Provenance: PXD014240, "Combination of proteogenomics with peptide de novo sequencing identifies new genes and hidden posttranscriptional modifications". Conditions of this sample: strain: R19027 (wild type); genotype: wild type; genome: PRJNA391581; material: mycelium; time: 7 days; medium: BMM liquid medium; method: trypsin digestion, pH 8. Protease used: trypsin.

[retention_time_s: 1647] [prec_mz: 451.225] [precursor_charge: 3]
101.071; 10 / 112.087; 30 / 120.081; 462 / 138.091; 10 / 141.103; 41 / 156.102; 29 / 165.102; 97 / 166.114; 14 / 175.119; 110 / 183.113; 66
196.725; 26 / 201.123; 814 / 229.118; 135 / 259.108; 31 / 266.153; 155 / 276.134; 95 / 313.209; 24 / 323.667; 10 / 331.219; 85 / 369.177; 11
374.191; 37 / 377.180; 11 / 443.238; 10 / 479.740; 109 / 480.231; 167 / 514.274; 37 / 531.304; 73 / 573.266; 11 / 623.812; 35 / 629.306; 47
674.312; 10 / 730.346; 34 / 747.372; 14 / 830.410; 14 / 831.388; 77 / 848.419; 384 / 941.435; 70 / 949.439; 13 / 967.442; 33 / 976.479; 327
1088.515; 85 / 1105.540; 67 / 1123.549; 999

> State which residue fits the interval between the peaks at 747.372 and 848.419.
Gap 101.047: threonine (T), residue mass 101.048.

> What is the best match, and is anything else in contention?
DLFQTTDAERR (confident)

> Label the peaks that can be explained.
175.12	y1
331.22	y2
166.11	y2^2
531.30	y4
266.15	y4^2
323.67	y5^2
747.37	y6
374.19	y6^2
848.42	y7
976.48	y8
1123.55	y9
229.12	b2
313.21	y2-H2O
443.24	y3-NH3
514.27	y4-NH3
629.31	y5-NH3
730.35	y6-NH3
830.41	y7-H2O
831.39	y7-NH3
479.74	y8-H2O^2
480.23	y8-NH3^2
1105.54	y9-H2O
201.12	a2
276.13	int. FQ
377.18	int. FQT
101.07	imm(Q)
112.09	imm(R-NH3)
120.08	imm(F)

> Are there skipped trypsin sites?
1 (after R10).

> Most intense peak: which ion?
At m/z 1123.549 the ion is y9, which denotes the last 9 residues (FQTTDAERR), charge 1+.

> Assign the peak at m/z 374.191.
m/z 374.191: y6^2, the last 6 residues (TDAERR), charge 2+.